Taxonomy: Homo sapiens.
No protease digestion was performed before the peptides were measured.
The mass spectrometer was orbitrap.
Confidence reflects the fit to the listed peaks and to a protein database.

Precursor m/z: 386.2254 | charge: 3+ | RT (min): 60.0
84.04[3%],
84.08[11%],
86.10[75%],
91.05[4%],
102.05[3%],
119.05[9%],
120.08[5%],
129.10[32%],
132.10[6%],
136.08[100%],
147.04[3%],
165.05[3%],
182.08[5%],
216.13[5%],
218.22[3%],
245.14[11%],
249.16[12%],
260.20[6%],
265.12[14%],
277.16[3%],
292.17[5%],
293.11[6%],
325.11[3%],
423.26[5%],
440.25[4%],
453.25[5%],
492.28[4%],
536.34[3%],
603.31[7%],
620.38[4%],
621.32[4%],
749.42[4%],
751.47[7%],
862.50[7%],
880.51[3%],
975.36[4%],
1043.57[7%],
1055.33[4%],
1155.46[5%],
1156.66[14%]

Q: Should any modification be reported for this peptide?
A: No, none to report.

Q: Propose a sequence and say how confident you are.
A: LYESKLYKI
Probability correct: 99%
Other possibilities: none found

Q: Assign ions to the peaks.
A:
mz,ion
136.08,Imm-Y
86.10,Imm-L/I
265.12,YE-CO internal
1156.66,precursor
249.16,a2
84.08,Imm-K-NH3
603.31,b5-H2O
1043.57,y8
862.50,y7-H2O
751.47,y6
293.11,YE internal
132.10,y1
260.20,y2
216.13,SK internal
423.26,y3
292.17,YK internal
621.32,b5
492.28,SKLY internal
84.04,Imm-E-H2O
102.05,Imm-E
880.51,y7
536.34,y4
277.16,b2

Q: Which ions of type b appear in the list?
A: b2 and b5.

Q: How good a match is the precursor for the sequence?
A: Using the theoretical m/z of 386.2253, one obtains an error of +0.4 ppm.

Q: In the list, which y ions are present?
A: y1, y2, y3, y4, y6, y7 and y8.

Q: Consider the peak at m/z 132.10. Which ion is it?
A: The peak at m/z 132.10 is assigned to y1, which represents the last residue (I), charge 1+.